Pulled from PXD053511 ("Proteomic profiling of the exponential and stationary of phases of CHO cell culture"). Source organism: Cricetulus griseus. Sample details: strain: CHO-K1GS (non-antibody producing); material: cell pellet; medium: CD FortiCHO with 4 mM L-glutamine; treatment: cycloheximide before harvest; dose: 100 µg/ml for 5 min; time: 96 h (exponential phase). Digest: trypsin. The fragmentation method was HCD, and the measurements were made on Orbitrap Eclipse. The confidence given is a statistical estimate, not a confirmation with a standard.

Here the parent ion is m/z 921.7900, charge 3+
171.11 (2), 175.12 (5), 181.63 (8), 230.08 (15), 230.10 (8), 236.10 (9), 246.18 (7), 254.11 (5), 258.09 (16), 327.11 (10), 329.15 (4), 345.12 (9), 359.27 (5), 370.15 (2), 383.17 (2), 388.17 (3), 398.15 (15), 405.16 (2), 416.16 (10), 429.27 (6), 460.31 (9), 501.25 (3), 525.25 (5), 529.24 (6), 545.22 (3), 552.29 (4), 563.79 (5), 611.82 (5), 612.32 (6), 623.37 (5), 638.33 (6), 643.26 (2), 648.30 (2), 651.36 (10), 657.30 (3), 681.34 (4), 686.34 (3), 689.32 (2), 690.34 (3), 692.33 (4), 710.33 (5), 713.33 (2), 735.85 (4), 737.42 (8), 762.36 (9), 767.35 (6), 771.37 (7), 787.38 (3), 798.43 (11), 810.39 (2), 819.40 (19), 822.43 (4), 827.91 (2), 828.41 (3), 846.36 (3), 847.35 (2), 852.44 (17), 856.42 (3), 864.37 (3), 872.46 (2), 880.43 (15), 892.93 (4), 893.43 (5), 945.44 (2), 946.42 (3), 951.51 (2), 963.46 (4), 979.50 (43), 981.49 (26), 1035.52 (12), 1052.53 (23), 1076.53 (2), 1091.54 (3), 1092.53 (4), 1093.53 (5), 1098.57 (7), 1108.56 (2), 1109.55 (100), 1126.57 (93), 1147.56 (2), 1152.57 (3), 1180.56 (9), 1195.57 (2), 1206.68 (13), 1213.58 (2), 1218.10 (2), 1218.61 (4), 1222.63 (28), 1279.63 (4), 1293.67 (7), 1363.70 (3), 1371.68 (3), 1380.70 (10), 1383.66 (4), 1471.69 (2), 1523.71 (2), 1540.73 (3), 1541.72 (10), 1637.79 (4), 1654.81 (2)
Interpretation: DNVPFHGIVFPC[+57.0215]SALGAEDNYTLVK (99%)
Modifications: carbamidomethylation on C12; Elemental formula: C125H187N31O38S; Error: +3.9 ppm; Bond coverage: 20 of 24; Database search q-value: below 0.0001; From protein: Methionine--tRNA ligase, cytoplasmic (Mars1, G3HW44); Protein positions: 555-579; Organism: Cricetulus griseus; Residues the ladder does not order: D1-N2, P4-H6, V24-K25
Fragment ions:
* 171.11 = internal GI
* 230.08 = b2
* 230.10 = internal PC[+57.0215]-CO
* 246.18 = y2
* 258.09 = internal PC[+57.0215]
* 327.11 = internal PC[+57.0215]S-H2O
* 329.15 = b3
* 345.12 = internal PC[+57.0215]S
* 359.27 = y3
* 405.16 = internal FPC[+57.0215]
* 416.16 = internal PC[+57.0215]SA
* 460.31 = y4
* 529.24 = internal PC[+57.0215]SAL
* 552.29 = internal PFHGI
* 563.79 = b10++
* 611.82 = y11++
* 612.32 = b11++
* 623.37 = y5
* 638.33 = y12-H2O++
* 651.36 = internal PFHGIV
* 692.33 = b12++
* 710.33 = b6
* 735.85 = b13++
* 737.42 = y6
* 762.36 = b14-H2O++
* 767.35 = b7
* 771.37 = b14++
* 810.39 = y15-H2O++
* 819.40 = y15++
* 827.91 = b15++
* 828.41 = b15++ isotope
* 852.44 = y7
* 856.42 = b16++
* 880.43 = b8
* 892.93 = y16++
* 893.43 = y16++ isotope
* 951.51 = a9
* 979.50 = b9
* 981.49 = y8
* 1052.53 = y9
* 1091.54 = y10-H2O
* 1092.53 = y10-H2O isotope
* 1093.53 = y10-H2O 2nd isotope
* 1098.57 = a10
* 1108.56 = b10-H2O
* 1109.55 = y10
* 1126.57 = b10
* 1218.10 = y22++
* 1218.61 = y22++ isotope
* 1222.63 = y11
* 1293.67 = y12
* 1380.70 = y13
* 1383.66 = b12
* 1523.71 = b14-H2O
* 1540.73 = y14
* 1541.72 = b14
* 1637.79 = y15
* 1654.81 = b15